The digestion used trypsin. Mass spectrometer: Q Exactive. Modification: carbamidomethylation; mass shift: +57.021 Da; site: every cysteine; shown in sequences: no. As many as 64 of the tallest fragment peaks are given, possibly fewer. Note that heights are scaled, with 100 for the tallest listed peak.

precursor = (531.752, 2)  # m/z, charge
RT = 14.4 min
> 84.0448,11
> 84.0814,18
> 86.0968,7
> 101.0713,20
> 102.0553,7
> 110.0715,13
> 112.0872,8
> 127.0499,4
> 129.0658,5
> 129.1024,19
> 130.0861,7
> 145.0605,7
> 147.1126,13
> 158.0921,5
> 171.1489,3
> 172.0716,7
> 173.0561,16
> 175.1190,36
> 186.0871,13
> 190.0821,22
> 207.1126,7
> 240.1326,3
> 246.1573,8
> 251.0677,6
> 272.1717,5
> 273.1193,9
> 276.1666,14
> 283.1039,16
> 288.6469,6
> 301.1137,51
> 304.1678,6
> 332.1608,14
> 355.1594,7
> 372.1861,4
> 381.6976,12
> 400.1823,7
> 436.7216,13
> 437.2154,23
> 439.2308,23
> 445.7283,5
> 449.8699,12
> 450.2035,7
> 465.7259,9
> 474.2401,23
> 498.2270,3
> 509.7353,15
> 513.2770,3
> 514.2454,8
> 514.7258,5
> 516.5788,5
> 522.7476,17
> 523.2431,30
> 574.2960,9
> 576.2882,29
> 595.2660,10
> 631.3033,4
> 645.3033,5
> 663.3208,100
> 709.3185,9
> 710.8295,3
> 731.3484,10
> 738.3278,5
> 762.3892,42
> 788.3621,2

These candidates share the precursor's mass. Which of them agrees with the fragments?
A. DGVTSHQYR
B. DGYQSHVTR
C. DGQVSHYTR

Option C: DGQVSHYTR. Counting the matched b and y ions gives 4 for A, 5 for B and 14 for C.

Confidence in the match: near certain, 99%
What each peak is: immonium Q-NH3 (84.0448), immonium Q (101.0713), immonium H (110.0715), immonium R-NH3 (112.0872), a2 (145.0605), y1-NH3 (158.0921), b2 (173.0561), y1 (175.1190), internal GQ (186.0871), a3 (273.1193), y2 (276.1666), b3-H2O (283.1039), y4^2 (288.6469), b3 (301.1137), y5^2 (332.1608), a4 (372.1861), y6^2 (381.6976), b4 (400.1823), y7-H2O^2 (436.7216), y7-NH3^2 (437.2154), y3 (439.2308), y7^2 (445.7283), y8-NH3^2 (465.7259), y8^2 (474.2401), precursor-H2O^2 (522.7476), precursor-NH3^2 (523.2431), y4 (576.2882), y5-H2O (645.3033), y5 (663.3208), y6 (762.3892)